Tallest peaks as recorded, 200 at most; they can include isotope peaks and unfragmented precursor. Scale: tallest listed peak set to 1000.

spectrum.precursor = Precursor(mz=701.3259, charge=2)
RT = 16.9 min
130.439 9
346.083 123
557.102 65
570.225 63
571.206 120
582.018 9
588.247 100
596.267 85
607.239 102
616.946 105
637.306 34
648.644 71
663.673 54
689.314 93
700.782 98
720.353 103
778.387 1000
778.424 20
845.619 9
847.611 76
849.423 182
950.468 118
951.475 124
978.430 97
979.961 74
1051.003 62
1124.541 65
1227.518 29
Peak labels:
* 778.39 = y8
* 849.42 = y9 +A
* 950.47 = y10 +T
* 1124.54 = y12 +SS
* 1227.52 = b13
* 607.24 = b6-NH3
* 951.48 = y10 isotope
Ranking: {"YNSSTAPGFGTSGR": "90%"}
Modifications: none
Chemical formula: C59H88N18O22
Mass error: +3.7 ppm
Explained intensity: 52%
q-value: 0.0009
Source protein: Uncharacterized protein (CHLRE_06g261900v5, A8HXB8)
Location: 76-89
Species: Chlamydomonas reinhardtii
Neutral mass: 1400.637 Da
Order not fixed by the main ion series: Y1-N2, P7-G13

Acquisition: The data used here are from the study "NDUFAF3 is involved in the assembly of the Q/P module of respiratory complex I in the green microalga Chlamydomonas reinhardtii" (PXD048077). This sample is of Chlamydomonas reinhardtii origin. Sample details: material: purified mitochondria; extract: immunoprecipitation eluate. The proteins underwent trypsin digestion. Which instrument? Q Exactive.